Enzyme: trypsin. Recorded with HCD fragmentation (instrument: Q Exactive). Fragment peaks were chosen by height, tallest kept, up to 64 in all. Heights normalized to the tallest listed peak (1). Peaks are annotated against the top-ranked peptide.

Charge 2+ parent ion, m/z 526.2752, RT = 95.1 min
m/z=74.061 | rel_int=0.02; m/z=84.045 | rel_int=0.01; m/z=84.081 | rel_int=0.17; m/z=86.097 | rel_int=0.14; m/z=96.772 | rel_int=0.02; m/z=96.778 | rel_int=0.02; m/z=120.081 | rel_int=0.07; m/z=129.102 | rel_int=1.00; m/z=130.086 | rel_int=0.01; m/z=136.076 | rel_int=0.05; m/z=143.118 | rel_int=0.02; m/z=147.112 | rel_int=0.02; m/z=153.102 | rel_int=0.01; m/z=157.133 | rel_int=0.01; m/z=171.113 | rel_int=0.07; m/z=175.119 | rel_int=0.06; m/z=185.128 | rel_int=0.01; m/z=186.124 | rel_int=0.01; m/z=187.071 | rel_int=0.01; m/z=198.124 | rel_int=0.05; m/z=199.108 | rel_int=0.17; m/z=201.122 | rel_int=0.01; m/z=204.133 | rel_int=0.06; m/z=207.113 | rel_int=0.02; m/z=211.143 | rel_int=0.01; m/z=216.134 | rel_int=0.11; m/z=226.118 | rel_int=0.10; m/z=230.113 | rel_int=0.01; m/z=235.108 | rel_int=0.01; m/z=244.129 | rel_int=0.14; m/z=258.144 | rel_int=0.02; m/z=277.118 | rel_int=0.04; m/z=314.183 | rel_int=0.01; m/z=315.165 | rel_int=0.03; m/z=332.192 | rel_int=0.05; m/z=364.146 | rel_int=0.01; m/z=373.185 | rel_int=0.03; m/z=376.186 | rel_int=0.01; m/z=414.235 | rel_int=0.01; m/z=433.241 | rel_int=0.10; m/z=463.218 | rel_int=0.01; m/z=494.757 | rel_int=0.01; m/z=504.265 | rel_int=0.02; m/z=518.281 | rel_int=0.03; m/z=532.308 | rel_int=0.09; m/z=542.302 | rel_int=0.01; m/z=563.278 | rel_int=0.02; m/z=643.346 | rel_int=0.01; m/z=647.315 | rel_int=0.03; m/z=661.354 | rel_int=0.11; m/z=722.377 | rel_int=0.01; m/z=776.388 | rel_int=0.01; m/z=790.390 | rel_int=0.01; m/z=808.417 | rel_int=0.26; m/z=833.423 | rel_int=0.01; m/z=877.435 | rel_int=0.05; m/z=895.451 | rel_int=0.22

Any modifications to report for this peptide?
The answer is yes: carbamidomethylation on the N-terminus.

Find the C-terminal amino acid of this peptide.
K, that is, lysine.

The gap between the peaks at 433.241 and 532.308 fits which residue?
The match is valine (V): gap 99.067, residue mass 99.068.

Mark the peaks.
147.112	y(1)
204.133	y(2)
332.192	y(3)
433.241	y(4)
532.308	y(5)
661.354	y(6)
808.417	y(7)
895.451	y(8)
244.129	b(2)
130.086	y(1)-NH3
186.124	y(2)-H2O
314.183	y(3)-H2O
315.165	y(3)-NH3
258.144	y(5)-NH3(2+)
643.346	y(6)-H2O
877.435	y(8)-H2O
226.118	b(2)-H2O
373.185	b(3)-H2O
129.102	a(1)
216.134	a(2)
201.122	int(VT)
207.113	int(SF-CO)
230.113	int(TQ)
235.108	int(SF)
277.118	int(FE)
376.186	int(FEV)
463.218	int(SFEV)
74.061	Imm-T
84.045	Imm-E-H2O
84.081	Imm-K-NH3
120.081	Imm-F

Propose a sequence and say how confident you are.
(cam)-VSFEVTQGK
Confidence in the match: 85%

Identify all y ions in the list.
y1, y2, y3, y4, y5, y6, y7 and y8.